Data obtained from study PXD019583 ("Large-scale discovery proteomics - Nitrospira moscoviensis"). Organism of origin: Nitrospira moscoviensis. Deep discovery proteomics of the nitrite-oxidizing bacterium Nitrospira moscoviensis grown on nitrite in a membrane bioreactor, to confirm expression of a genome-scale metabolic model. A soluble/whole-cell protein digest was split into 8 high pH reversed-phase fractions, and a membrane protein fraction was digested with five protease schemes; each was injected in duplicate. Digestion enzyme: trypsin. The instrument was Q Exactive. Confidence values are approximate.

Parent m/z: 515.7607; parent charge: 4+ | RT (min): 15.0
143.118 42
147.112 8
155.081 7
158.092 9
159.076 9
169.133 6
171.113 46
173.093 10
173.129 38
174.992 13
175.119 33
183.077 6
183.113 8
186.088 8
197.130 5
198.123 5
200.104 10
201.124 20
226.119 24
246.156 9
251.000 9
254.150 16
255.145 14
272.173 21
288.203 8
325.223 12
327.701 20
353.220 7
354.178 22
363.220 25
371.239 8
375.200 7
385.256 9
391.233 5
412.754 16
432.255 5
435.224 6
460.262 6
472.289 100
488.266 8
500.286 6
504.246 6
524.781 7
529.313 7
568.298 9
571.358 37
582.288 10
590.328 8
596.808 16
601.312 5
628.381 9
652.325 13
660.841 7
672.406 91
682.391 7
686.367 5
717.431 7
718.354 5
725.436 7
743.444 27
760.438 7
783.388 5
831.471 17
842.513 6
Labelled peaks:
mz,ion
175.119,y1
272.173,y2
460.262,y7²⁺
524.781,y8²⁺
568.298,y9²⁺
596.808,y10²⁺
660.841,y11²⁺
718.354,y12²⁺
159.076,b2
158.092,y1-NH3
255.145,y2-NH3
652.325,y11-NH3²⁺
Matches:
#1 SAPQQLDQGSEESKFRPR, secure
Modifications: none; Calculated monoisotopic mass: 2059.0083 Da; Precursor error: +2.6 ppm; Protein's organism: Nitrospira moscoviensis; Precursor neutral mass: 2059.014 Da; Order taken from the database: S1-A2, P3-L6, E12-R16